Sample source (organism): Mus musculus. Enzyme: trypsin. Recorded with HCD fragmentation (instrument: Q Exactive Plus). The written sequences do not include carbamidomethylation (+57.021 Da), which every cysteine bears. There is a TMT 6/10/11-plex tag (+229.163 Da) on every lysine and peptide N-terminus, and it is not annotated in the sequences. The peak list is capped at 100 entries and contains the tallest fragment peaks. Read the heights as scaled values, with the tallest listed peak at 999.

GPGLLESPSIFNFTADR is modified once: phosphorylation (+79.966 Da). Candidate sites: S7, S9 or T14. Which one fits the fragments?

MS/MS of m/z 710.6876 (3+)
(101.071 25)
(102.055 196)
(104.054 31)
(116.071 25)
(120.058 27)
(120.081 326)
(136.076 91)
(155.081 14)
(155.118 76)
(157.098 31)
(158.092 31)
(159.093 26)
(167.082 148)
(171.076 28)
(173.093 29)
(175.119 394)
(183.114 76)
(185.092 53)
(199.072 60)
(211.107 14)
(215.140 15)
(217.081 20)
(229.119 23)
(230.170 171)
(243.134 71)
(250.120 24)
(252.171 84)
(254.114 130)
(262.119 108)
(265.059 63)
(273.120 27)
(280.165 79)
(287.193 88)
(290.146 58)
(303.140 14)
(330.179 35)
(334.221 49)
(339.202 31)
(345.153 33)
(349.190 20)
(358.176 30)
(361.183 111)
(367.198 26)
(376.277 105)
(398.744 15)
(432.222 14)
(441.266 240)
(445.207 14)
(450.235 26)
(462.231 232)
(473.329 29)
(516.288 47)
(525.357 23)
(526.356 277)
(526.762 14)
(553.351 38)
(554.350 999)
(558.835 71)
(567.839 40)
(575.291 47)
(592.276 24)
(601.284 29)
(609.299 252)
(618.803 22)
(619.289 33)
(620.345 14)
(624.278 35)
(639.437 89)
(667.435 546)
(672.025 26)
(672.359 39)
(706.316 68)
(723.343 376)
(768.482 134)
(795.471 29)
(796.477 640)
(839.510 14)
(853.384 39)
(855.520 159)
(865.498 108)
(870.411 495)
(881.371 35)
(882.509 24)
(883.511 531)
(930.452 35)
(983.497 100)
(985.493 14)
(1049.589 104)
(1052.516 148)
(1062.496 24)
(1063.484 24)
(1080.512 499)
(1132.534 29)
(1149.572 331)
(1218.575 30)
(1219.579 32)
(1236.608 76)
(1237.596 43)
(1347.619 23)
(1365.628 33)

What is seen for y10++ at 624.278 and b7 at 883.511 fits S9 and does not fit S7. Compatible with y5 at 609.299, y6 at 723.343 and y7 at 870.411: S9. Not compatible: T14. GPGLLESPS[Phospho]IFNFTADR, modified at S9.

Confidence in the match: almost certain
Peak labels:
y1: 175.119
y2: 290.146
y3: 361.183
y4: 462.231
y5: 609.299
y6: 723.343
y7: 870.411
y8: 983.497
y10++: 624.278
b1: 287.193
b3: 441.266
b4: 554.350
b5: 667.435
b6: 796.477
b7: 883.511
y1-NH3: 158.092
y2-NH3: 273.120
y4-NH3: 445.207
y5-NH3: 592.276
y6-NH3: 706.316
y7-NH3: 853.384
y9-H3PO4: 1052.516
y9-H3PO4++: 526.762
y10-H3PO4: 1149.572
y10-H3PO4++: 575.291
y11-H3PO4: 1236.608
y11-H3PO4++: 618.803
b7-H2O: 865.498
b9-H3PO4: 1049.589
a4: 526.356
a5: 639.437
a6: 768.482
a7: 855.520
int PG: 155.081
int SP-CO: 157.098
int SP-H2O: 167.082
int TA: 173.093
int SP: 185.092
int ES-H2O: 199.072
int LE-CO: 215.140
int ES: 217.081
int LE: 243.134
int FN: 262.119
int PS[Phospho]: 265.059
imm. E: 102.055
imm. F: 120.081
intact tag: 230.170